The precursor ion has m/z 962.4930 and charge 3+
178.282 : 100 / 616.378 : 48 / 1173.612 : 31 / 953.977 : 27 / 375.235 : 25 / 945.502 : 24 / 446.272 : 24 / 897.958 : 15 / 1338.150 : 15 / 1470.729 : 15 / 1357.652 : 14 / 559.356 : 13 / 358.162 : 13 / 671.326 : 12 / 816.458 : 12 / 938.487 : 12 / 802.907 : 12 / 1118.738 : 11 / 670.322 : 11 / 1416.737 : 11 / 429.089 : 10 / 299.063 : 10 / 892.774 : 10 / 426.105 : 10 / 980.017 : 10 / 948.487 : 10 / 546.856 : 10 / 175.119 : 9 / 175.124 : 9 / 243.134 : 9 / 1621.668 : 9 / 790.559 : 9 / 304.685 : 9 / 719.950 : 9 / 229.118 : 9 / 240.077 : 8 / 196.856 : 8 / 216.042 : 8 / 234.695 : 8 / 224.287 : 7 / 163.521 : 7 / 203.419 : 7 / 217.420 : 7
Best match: ELVENAIDADSTVIEIDIEEAGLASIR
Probability: 90%
Molecular formula: C123H205N31O48
Intensity explained: 37%
Bonds covered: 11 of 26
Protein match: DNA mismatch repair protein MutL (mutL, P49850)
Precursor neutral mass: 2884.457 Da
Labelled peaks:
y(1): 175.12
b(2): 243.13
int. EID: 358.16
y(3): 375.24
y(4): 446.27
y(5): 559.36
y(6): 616.38
y(8): 816.46
y(9): 945.50
y(11): 1173.61
b(13): 1357.65
b(14): 1470.73

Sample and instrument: Species of origin: Bacillus subtilis subsp. subtilis str. 168. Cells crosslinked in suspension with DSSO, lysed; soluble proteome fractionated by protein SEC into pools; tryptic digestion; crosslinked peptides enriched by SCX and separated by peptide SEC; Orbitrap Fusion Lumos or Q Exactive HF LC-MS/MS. Sample details: strain: 168; material: cells, soluble proteome; treatment: in-cell crosslinking with DSSO; extract: crosslinked peptides enriched by cation exchange and size exclusion chromatography. Digested with trypsin. Spectra were acquired on Orbitrap Fusion Lumos.